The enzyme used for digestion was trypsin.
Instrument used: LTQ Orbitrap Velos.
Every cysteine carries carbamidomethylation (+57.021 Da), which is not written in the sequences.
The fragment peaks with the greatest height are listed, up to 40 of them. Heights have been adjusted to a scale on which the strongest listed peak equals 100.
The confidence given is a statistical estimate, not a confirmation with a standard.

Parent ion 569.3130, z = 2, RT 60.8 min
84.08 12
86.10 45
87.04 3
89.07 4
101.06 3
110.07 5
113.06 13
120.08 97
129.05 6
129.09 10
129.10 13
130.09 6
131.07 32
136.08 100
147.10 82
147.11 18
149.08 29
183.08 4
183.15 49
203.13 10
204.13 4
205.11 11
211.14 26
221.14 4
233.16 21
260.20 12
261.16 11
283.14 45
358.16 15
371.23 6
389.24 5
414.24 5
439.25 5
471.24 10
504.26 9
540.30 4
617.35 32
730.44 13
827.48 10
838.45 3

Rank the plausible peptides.
YFPIIDELK - 0.99

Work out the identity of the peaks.
- y1, 147.11
- y2, 260.20
- y3, 389.24
- y4, 504.26
- y5, 617.35
- y6, 730.44
- y7, 827.48
- y7 2+, 414.24
- y1-H2O, 129.10
- y1-NH3, 130.09
- y3-H2O, 371.23
- a2, 283.14
- PI-CO internal, 183.15
- PI internal, 211.14
- IDE internal, 358.16
- PIID internal, 439.25
- IIDE internal, 471.24
- imm. K-NH3, 84.08
- imm. L/I, 86.10
- imm. F, 120.08
- imm. Y, 136.08